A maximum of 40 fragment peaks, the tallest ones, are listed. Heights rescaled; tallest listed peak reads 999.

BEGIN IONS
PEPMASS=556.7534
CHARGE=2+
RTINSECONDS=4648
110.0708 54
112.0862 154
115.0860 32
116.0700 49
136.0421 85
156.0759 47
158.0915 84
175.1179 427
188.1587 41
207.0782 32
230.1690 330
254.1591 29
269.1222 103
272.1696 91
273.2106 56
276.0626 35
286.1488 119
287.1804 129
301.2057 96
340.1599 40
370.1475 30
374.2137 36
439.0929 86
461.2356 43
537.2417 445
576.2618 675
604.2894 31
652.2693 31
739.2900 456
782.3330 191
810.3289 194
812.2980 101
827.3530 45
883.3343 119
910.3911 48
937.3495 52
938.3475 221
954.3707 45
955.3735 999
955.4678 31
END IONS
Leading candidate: (+229.16)-AC(+57.02)DM(+31.99)AQR, 90%
Mods: a TMT 6/10/11-plex tag on the N-terminus, carbamidomethylation on C2 and dioxidation on M4 | Elemental formula: C39[13C]4H74N13[15N]O16S2 | Bonds covered: 6 of 6 | Protein: Uncharacterized protein (CHLRE_09g392319v5, A8J064) | Protein positions: 391-397 | Protein's organism: Chlamydomonas reinhardtii | Measured neutral mass: 1111.492 Da
Annotation: 175.1179 is y1 | 374.2137 is y3 | 537.2417 is y4 | 269.1222 is y4++ | 652.2693 is y5 | 812.2980 is y6 | 301.2057 is b1 | 461.2356 is b2 | 576.2618 is b3 | 739.2900 is b4 | 810.3289 is b5 | 158.0915 is y1-NH3 | 286.1488 is y2-NH3 | 273.2106 is a1 | 782.3330 is a5 | 276.0626 is int(C(+57.02)D) | 439.0929 is int(C(+57.02)DM(+31.99)) | 112.0862 is imm. R-NH3 | 230.1690 is whole tag

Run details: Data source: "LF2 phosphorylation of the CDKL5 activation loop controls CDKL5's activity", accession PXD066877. The sample under study is from Chlamydomonas reinhardtii. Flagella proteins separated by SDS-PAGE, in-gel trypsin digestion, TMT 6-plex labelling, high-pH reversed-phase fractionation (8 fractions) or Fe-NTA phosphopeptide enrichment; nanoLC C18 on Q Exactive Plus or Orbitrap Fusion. Proteins were digested with trypsin. Fragmentation was done with HCD.